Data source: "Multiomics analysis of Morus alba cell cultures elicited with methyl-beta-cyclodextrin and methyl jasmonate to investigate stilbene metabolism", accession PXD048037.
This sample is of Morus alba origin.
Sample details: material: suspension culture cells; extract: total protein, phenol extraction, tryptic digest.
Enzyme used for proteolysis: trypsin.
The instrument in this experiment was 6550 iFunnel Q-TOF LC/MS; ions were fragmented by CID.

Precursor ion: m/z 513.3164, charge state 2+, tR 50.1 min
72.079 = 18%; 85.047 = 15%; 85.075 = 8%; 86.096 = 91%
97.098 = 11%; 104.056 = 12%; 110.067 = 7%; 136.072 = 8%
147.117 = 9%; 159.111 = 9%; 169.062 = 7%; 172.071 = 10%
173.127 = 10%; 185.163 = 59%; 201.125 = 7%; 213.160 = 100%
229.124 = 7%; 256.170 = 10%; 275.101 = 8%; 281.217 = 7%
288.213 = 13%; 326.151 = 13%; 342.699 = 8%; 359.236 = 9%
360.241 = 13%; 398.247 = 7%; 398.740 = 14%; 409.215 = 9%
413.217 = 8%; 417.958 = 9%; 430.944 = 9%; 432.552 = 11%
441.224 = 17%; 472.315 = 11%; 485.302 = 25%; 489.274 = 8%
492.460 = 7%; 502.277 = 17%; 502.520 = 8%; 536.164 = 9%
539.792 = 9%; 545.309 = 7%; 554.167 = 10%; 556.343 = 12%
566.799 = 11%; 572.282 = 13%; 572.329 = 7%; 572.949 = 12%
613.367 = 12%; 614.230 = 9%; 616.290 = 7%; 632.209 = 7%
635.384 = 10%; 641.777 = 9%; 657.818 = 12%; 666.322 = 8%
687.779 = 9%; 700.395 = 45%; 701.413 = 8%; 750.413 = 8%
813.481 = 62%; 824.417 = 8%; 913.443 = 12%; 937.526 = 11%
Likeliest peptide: IVLSGAAPLGK (0.90)
Elemental formula: C47H84N12O13
Theoretical neutral mass: 1024.6281 Da
Mass error: -9.6 ppm
Bonds covered: 5 of 10
Observed mass: 1024.618 Da
Residues the ladder does not order: I1-V2, A7-K11
Ions assigned: 485.30 y5, 556.34 y6, 613.37 y7, 700.40 y8, 813.48 y9, 213.16 b2, 398.25 y9-18(2+), 185.16 a2, 72.08 immonium V, 86.10 immonium L/I